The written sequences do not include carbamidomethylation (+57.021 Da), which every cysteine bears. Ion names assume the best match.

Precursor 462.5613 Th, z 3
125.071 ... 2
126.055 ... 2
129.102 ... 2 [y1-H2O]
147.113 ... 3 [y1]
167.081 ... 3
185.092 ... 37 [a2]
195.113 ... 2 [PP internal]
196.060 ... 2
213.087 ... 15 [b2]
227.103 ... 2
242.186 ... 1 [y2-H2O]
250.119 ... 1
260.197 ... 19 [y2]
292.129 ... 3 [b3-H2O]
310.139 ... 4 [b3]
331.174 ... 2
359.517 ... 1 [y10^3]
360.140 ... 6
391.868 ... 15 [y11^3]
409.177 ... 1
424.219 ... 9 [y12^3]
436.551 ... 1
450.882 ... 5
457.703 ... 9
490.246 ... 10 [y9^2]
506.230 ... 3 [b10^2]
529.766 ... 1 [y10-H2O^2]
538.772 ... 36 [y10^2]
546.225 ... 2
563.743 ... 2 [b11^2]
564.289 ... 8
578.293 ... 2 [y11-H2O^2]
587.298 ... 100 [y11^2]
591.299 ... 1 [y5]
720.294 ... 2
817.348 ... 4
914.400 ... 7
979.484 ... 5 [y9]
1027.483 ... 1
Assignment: DPPPPGPHSEDLK (confidence 99%)
Molecular formula: C61H92N16O21
Calculated mass: 1384.6623 Da
Precursor error: -0.2 ppm
Matched intensity: 82%
Measured neutral mass: 1384.662 Da

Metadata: Experimental condition: run type: standard. MS2 fragmentation method: HCD. Sample: chemically synthesised peptides.